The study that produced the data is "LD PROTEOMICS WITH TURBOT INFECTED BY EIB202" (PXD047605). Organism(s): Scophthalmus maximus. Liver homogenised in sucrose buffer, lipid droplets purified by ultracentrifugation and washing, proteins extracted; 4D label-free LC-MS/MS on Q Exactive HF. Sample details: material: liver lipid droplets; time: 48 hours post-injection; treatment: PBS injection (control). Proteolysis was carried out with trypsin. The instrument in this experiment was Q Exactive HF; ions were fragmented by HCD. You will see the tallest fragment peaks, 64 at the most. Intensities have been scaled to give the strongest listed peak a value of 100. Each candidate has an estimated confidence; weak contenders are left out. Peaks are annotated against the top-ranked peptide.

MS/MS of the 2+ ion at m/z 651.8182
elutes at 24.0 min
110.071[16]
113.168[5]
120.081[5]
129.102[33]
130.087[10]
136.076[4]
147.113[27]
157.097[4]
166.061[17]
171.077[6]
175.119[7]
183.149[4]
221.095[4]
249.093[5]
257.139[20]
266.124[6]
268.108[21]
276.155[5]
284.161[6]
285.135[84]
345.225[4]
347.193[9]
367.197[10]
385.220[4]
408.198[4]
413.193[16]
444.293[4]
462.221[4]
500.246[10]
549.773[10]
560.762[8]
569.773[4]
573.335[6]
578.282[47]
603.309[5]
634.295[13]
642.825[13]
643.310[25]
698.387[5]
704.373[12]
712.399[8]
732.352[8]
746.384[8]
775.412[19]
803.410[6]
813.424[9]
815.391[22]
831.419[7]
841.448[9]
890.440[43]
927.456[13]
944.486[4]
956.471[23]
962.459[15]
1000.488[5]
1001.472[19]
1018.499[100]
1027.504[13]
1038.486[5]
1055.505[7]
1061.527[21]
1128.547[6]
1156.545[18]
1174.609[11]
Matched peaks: 175.119 is y1 +R, 345.225 is y3 +LG, 444.293 is y4 +V, 573.335 is y5 +E, 704.373 is y6 +M, 775.412 is y7 +A, 890.440 is y8 +D, 1018.499 is y9 +Q, 578.282 is y10++ +H, 285.135 is b2 +FH, 413.193 is b3 +Q, 1000.488 is y9-H2O, 1001.472 is y9-NH3, 569.773 is y10-NH3++, 257.139 is a2, 266.124 is HQ internal, 110.071 is immonium H, 120.081 is immonium F
Candidate sequences:
#1 FHQDAMEVLGR [almost certain]
PTMs: none; Elemental formula: C56H87N17O17S; Explained intensity: 46%; Cleavages seen: 9 of 10; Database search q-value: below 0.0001; Stretches of unproven order: L9-G10
Likely also present: RLDDVLEDAEK, charge 2, m/z 651.83; its peaks: 147.113 is y1, 276.155 is y2, 347.193 is y3, 385.220 is b3, 462.221 is y4, 500.246 is b4, 712.399 is b6, 803.410 is y7, 956.471 is b8, 1027.504 is b9, 1156.545 is b10